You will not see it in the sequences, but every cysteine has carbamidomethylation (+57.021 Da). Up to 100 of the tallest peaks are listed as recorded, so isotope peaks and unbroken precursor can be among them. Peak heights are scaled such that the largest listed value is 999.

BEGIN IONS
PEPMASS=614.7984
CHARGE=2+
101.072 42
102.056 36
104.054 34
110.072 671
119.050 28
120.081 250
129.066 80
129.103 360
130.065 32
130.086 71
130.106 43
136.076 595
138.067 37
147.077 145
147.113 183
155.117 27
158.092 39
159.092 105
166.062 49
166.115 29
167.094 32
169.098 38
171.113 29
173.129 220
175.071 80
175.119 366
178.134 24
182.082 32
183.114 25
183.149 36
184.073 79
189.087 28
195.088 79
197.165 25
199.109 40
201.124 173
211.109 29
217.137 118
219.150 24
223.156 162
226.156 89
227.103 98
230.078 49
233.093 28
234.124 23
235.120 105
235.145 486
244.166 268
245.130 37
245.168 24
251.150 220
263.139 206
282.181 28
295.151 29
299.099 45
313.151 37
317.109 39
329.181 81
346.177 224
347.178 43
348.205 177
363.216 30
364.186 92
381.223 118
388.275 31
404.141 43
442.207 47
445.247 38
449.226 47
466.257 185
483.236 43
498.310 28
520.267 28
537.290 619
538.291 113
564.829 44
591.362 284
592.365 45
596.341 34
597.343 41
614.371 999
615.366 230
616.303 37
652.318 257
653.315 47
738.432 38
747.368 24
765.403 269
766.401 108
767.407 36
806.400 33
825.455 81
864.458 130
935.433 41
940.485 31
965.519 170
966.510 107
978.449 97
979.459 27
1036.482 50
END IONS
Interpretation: SSNDSFPLHPK
Est. probability: 99%
Modifications: none | Molecular formula: C54H81N15O18 | Monoisotopic mass: 1227.5884 Da | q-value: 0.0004 | Protein: Multifunctional methyltransferase subunit trm112 (rmt-1, Q8X0S4) | Position in protein: 18-28 | Species: Neurospora crassa | Observed mass: 1227.582 Da
Peak labels: 147.113 is y_1; 244.166 is y_2; 381.223 is y_3; 591.362 is y_5; 738.432 is y_6; 825.455 is y_7; 940.485 is y_8; 175.071 is b_2; 404.141 is b_4; 129.103 is y_1-H2O; 130.086 is y_1-NH3; 226.156 is y_2-H2O; 363.216 is y_3-H2O; 147.077 is a_2; 299.099 is int SND-H2O; 317.109 is int SND; 348.205 is int PLH; 445.247 is int SFPL; 110.072 is H immonium; 120.081 is F immonium; 130.106 is y_1-H2O 13C; 245.168 is y_2 13C; 592.365 is y_5 13C

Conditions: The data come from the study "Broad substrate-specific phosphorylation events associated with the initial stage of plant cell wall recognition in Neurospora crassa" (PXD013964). Sample from Neurospora crassa. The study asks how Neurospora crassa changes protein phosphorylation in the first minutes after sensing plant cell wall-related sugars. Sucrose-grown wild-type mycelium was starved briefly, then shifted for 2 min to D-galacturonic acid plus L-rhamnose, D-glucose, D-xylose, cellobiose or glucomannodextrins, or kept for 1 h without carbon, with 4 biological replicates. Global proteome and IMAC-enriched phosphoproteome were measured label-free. Conditions of this sample: strain: FGSC 2489; genotype: wild type; medium: Vogel's salts, pre-grown on 2% sucrose; treatment: cellobiose; dose: 0.5%; time: 2 minute. The digestion used trypsin. Source instrument: Q Exactive.